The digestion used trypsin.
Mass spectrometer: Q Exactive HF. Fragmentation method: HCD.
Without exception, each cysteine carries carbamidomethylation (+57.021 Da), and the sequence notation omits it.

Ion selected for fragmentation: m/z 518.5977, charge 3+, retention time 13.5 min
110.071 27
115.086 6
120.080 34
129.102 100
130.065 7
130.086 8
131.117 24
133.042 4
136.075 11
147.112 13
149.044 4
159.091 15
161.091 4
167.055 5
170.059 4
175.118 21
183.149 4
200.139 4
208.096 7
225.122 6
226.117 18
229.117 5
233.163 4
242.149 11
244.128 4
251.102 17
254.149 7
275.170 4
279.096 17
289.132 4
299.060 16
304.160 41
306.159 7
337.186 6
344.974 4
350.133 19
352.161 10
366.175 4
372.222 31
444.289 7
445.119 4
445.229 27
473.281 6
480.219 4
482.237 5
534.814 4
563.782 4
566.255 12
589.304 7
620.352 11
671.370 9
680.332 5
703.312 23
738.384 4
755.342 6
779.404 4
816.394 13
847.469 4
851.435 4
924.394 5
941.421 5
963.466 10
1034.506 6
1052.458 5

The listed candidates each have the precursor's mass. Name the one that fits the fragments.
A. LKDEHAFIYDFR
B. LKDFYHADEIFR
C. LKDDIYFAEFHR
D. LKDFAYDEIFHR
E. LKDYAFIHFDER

The answer is E. Count the b and y ions that match: 1 for A, 1 for B, 1 for C, 3 for D and 10 for E.

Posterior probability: 98%
Matched peaks: 304.160 [y2], 120.080 [imm F], 110.071 [imm H], 703.312 [y5], 175.118 [y1], 350.133 [internal DYA], 816.394 [y6], 566.255 [y4], 136.075 [imm Y], 352.161 [y5²⁺], 963.466 [y7], 1034.506 [y8], 482.237 [y7²⁺], 738.384 [b6]